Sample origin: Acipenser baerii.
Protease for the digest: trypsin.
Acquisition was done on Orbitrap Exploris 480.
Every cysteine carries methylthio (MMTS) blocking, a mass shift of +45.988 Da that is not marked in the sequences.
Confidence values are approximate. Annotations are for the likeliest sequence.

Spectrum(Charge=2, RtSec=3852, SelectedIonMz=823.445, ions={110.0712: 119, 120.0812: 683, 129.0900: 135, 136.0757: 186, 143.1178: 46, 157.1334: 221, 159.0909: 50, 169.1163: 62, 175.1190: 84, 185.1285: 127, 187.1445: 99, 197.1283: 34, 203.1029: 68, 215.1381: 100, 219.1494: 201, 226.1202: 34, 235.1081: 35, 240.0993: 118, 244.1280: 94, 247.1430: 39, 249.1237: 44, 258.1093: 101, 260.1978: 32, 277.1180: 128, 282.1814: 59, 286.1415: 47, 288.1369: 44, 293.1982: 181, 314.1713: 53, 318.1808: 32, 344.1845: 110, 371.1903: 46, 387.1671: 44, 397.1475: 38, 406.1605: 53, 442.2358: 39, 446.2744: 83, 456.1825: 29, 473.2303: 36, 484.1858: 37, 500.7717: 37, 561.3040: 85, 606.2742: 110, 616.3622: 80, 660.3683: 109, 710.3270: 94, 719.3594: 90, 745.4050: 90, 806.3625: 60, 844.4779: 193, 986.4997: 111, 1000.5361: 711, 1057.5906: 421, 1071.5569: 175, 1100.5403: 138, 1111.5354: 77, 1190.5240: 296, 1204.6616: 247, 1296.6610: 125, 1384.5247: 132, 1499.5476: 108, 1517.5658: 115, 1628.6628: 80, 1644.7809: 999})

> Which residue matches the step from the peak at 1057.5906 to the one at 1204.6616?
The distance between the peaks is 147.0710, which fits the residue mass of phenylalanine (F), 147.0684.

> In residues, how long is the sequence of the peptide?
Residue count: 15.

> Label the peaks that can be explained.
imm. F 120.0812
a2 157.1334
b2 185.1285
y2 260.1978
b3 314.1713
int(IEQ) 371.1903
b4 442.2358
y5 616.3622
y6 745.4050
y7 844.4779
y10 1057.5906
y11 1204.6616

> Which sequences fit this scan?
AIEQFGGVVEDQLLK 0.99

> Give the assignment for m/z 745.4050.
The ion at m/z 745.4050 is y6, corresponding to the last 6 residues (EDQLLK), charge 1+.

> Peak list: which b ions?
b2, b3 and b4.

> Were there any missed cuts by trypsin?
None were missed.